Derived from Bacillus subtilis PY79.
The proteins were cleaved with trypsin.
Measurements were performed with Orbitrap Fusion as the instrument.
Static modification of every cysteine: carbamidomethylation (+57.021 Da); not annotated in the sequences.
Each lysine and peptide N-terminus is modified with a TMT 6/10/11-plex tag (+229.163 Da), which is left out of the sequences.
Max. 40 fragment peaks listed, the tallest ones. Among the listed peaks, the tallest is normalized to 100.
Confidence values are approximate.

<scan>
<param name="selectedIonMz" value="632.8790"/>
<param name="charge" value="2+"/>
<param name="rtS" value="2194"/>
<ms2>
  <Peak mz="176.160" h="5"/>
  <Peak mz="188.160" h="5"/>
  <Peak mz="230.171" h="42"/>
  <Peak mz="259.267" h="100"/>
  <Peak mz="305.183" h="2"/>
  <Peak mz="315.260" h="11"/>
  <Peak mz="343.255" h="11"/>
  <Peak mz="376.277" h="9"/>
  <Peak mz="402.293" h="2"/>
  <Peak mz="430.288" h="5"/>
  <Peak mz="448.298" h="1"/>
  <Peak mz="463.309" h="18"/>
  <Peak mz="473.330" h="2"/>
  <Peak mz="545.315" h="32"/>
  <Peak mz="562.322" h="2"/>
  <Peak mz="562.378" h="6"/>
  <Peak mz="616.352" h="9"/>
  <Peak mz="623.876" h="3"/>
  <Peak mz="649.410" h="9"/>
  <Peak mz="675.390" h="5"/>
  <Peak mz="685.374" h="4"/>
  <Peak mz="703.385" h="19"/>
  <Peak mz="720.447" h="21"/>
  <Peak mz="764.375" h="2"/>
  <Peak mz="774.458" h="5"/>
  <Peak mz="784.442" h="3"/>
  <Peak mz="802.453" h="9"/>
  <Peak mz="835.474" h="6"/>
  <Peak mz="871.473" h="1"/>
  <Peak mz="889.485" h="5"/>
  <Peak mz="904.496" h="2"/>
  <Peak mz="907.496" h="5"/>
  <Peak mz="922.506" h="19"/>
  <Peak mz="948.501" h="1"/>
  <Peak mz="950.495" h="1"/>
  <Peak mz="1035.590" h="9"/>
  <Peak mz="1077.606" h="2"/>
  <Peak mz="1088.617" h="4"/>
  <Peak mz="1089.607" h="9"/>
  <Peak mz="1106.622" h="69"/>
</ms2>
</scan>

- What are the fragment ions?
  intact tag: 230.171
a1: 315.260
b1: 343.255
y1: 376.277
a2: 402.293
b2: 430.288
y2: 463.309
b3: 545.315
y3: 562.378
b4: 616.352
precursor-H2O++: 623.876
y4: 649.410
a5: 675.390
b5-H2O: 685.374
b5: 703.385
y5: 720.447
a6: 774.458
b6-H2O: 784.442
b6: 802.453
y6: 835.474
b7-H2O: 871.473
b7: 889.485
y7-H2O: 904.496
y7: 922.506

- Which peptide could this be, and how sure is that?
  LSDASVSK
Probability: 99%

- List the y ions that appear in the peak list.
  y1, y2, y3, y4, y5, y6 and y7.